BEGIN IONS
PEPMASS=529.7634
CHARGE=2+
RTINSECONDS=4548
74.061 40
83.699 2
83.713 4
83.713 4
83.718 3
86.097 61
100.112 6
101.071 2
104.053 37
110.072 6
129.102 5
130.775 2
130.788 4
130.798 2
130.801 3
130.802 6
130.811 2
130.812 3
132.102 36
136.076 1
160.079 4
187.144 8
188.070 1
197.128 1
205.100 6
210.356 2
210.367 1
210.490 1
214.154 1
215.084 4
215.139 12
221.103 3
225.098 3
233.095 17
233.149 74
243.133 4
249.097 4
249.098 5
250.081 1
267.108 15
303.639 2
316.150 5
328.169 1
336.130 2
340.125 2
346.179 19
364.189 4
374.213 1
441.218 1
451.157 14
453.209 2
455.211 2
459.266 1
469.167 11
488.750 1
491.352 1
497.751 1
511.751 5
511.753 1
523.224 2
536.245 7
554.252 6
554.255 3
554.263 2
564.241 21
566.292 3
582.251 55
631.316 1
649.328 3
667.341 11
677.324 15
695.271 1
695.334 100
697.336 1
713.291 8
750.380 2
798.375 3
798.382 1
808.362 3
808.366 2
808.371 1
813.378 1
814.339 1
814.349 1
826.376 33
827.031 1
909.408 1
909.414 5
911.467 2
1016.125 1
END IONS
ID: EHSDLIMTL
P(correct): 99%
Close rivals: none
Modified residues: none
Molecular formula: C45H75N11O16S
Calculated monoisotopic mass: 1057.5114 Da
Mass error: +0.8 ppm
Bond coverage: 6 of 8
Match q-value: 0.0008
Measured neutral mass: 1057.512 Da
Stretches of unproven order: E1-H2, S3-D4
Peak labels:
ion	m/z
y1	132.10
y2	233.15
y3	364.19
b2	267.11
b4	469.17
b5	582.25
b6	695.33
b7	826.38
y2-18	215.14
y3-18	346.18
y4-18	459.27
y8-18	911.47
b2-18	249.10
b3-18	336.13
b4-18	451.16
b5-18	564.24
b6-18	677.32
b7-18	808.37
b8-18	909.41
b8-18^2	455.21
a5	554.26
a6	667.34
a7	798.38
internal MT-28	205.10
internal MT-18	215.08
internal HS	225.10
internal MT	233.10
internal SDL	316.15
internal HSD	340.13
internal HSDL	453.21
T immonium	74.06
L/I immonium	86.10
M immonium	104.05
H immonium	110.07

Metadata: Species: Homo sapiens. The sample: material: lung tumor tissue; clinical group: non-small cell lung carcinoma; extract: MHC class I immunoprecipitation (W6/32), eluted peptides. Protease treatment was omitted before the peptides were measured. Instrument for these spectra: orbitrap.